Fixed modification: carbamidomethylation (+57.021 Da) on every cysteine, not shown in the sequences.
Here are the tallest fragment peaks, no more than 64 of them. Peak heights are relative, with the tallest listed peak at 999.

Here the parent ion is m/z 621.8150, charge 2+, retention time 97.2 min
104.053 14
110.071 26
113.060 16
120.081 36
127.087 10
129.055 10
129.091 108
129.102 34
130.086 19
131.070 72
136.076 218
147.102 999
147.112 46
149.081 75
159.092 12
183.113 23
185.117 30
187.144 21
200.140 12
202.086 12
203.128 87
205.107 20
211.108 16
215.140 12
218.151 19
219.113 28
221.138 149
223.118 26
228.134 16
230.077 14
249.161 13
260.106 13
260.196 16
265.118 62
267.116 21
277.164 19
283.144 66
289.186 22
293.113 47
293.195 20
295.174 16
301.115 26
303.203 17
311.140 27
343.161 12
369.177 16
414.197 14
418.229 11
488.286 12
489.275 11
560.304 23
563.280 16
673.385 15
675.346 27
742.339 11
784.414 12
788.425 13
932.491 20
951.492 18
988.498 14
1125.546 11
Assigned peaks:
ion	m/z
y1	147.112
y2	260.196
y5	560.304
y6	673.385
y8	932.491
b2	311.140
y1-H2O	129.102
y1-NH3	130.086
y7-NH3	784.414
a2	283.144
M immonium	104.053
F immonium	120.081
Y immonium	136.076
Suggested sequence: YFMQIGQDIK
Confidence: 0.99
Also possible: none found
Modified residues: none | Chemical formula: C57H87N13O16S | Precursor mass error: +3.2 ppm | Backbone bonds with an ion: 5 of 9 | Taxon: Chlamydomonas reinhardtii | Order not fixed by the main ion series: Y1-F2, M3-Q4, G6-D8

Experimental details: The material is from Chlamydomonas reinhardtii. Experimental condition: strain: 21gr (CC-1690, mt+); genotype: wild type; material: cilia. Proteins were subjected to digestion with trypsin. Measured on Q Exactive HF (HCD).